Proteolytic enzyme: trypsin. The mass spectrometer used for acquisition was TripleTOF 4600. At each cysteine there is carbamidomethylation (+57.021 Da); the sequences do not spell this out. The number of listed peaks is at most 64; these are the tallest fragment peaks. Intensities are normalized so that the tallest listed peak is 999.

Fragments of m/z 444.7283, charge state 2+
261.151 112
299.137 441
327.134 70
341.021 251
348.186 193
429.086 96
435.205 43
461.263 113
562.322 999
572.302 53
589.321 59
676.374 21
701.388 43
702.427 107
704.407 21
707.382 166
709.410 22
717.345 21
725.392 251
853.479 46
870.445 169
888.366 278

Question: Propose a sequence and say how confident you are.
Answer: YYTLSGGK
Certainty: very high, 99%

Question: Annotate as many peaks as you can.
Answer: 261.15 = y_3; 299.14 = a_2; 327.13 = b_2; 348.19 = y_4; 461.26 = y_5; 562.32 = y_6; 707.38 = y_7-H2O; 725.39 = y_7

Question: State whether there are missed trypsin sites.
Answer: Missed cleavages: none.